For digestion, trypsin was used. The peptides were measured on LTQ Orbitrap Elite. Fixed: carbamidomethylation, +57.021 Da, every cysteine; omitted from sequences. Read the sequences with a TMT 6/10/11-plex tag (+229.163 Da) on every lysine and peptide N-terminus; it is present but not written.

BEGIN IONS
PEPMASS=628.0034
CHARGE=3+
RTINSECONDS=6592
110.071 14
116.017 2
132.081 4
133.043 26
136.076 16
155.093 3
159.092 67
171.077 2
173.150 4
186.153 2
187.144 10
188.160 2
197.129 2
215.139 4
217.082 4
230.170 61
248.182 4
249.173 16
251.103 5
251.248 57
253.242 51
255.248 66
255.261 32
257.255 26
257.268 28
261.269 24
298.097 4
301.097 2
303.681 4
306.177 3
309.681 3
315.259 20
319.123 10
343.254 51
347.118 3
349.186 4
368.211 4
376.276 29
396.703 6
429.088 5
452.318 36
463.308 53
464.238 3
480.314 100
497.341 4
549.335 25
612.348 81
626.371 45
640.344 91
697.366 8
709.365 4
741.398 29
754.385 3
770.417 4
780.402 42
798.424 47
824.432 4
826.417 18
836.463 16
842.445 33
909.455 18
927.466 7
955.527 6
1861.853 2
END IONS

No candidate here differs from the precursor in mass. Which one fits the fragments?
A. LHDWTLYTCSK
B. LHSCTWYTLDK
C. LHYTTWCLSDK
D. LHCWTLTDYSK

Pick D, LHCWTLTDYSK. b and y ions that find a matching peak: 4 for A, 3 for B, 3 for C and 12 for D.

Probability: 99%
Ion assignments: 110.071 [immonium H], 133.043 [immonium C(cam)], 136.076 [immonium Y], 159.092 [immonium W], 187.144 [int TL-CO], 197.129 [int TL-H2O], 215.139 [int TL], 217.082 [int TD], 230.170 [whole tag], 251.103 [int YS], 298.097 [int HC], 315.259 [a1], 319.123 [int CW-CO], 343.254 [b1], 347.118 [int CW], 376.276 [y1], 452.318 [a2], 463.308 [y2], 464.238 [b5++], 480.314 [b2], 612.348 [a3], 626.371 [y3], 640.344 [b3], 741.398 [y4], 798.424 [a4], 824.432 [y5-H2O], 826.417 [b4], 842.445 [y5], 909.455 [b5-H2O], 927.466 [b5], 955.527 [y6]